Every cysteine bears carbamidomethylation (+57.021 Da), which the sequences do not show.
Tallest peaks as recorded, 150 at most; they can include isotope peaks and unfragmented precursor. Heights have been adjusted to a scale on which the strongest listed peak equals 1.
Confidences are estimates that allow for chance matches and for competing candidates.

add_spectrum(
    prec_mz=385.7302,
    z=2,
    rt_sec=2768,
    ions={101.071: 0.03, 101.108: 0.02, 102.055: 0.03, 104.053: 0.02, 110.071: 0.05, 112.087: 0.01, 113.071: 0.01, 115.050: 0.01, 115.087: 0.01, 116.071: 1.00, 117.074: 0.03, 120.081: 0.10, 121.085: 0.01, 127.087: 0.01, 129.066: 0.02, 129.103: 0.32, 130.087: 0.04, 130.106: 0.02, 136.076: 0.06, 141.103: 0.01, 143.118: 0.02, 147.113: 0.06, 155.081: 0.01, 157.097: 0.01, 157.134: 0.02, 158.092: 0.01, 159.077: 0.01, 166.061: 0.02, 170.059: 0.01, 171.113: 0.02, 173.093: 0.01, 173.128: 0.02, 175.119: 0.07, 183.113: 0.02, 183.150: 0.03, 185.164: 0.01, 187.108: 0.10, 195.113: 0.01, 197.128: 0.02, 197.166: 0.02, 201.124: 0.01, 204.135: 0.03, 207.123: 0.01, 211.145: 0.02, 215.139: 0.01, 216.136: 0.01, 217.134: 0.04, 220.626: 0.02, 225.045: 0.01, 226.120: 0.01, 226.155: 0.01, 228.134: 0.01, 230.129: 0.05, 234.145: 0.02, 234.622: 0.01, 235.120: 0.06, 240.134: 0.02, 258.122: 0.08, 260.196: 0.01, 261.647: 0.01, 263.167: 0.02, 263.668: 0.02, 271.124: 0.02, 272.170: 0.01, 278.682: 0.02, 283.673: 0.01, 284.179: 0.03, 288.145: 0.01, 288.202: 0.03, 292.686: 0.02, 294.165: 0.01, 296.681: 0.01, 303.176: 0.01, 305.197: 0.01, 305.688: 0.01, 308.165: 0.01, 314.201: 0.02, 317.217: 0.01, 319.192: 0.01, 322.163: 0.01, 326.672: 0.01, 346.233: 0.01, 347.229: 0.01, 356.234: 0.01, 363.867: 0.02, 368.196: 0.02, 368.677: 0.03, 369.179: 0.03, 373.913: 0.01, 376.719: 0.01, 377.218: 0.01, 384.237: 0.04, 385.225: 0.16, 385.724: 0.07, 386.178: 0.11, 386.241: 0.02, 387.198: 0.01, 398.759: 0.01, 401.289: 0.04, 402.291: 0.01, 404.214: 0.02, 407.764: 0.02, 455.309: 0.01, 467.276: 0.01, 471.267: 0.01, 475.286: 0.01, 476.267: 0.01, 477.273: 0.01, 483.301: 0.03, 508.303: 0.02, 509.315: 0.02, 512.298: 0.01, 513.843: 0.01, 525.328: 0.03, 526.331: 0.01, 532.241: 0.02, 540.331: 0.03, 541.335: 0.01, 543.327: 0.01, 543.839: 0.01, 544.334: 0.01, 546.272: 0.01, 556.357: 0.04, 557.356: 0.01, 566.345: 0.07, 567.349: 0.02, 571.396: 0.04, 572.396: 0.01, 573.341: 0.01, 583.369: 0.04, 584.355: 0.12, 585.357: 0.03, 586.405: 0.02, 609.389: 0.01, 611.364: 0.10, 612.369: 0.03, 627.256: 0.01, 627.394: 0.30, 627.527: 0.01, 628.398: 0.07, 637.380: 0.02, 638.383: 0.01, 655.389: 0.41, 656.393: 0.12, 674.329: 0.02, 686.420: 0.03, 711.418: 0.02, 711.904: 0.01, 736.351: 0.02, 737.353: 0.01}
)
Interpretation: GGLRVTAP
Conf.: 90%
Modifications: none | Elemental formula: C33H59N11O10 | Cleavages seen: 5 of 7 | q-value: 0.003 | Measured neutral mass: 769.446 Da | Specificity: one end was not made by the enzyme | Stretches of unproven order: R4-V5
Peaks accounted for: y1 116.071; b7 655.389; a7 627.394; b6 584.355; b7 iso1 656.393; y2 187.108; b6-H2O 566.345; a7 iso1 628.398; a6 556.357; b6 iso1 585.357; b5 483.301; y1 iso1 117.074; b7-H2O 637.380; internal-GL-CO 143.118; internal-VT-H2O 183.113; b6-H2O iso1 567.349; internal-GL 171.113; internal-VT-CO 173.128; imm. R-NH3 112.087; b6-H2O 2+ 283.673; b3 228.134; b2 115.050; internal-TA-H2O 155.081; b7-H2O 2+ 319.192; y5 543.327; a5 455.309; a6 iso1 557.356; b7-H2O iso1 638.383; internal-VT 201.124; precursor-NH3 2+ 377.218; internal-TA 173.093

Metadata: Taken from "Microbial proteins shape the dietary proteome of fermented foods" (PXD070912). The sample: material: tempeh; extract: SDS lysate, S-Trap tryptic peptides. Protein digestion was performed with trypsin. The mass spectrometer used was Orbitrap Exploris 480, with HCD as the fragmentation method.